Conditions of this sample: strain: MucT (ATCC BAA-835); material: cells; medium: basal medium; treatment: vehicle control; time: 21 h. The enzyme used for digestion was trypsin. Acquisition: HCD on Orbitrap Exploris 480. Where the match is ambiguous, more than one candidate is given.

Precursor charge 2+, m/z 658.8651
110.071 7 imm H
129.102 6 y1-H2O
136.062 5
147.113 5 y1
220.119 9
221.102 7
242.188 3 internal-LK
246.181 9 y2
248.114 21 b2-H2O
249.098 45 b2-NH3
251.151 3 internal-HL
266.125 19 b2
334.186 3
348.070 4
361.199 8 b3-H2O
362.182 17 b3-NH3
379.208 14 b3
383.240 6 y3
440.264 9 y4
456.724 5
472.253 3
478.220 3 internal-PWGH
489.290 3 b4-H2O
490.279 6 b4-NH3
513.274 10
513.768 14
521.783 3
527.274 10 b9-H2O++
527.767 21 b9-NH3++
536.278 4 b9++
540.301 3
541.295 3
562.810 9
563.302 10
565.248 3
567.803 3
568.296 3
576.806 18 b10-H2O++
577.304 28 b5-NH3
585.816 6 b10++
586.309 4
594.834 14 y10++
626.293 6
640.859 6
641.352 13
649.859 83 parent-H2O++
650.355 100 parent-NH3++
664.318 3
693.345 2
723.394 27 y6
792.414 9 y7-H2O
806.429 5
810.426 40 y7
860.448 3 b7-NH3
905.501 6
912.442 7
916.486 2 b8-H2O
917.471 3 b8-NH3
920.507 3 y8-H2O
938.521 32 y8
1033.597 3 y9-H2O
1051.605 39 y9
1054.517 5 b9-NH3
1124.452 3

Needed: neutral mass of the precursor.
By the relation M = (m/z − 1.00728) × 2, M is 1315.716 Da.

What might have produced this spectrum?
{"QHLKSPWGHVK": 0.99}

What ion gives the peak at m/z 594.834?
m/z 594.834 represents y10++, namely the last 10 residues (HLKSPWGHVK), charge 2+.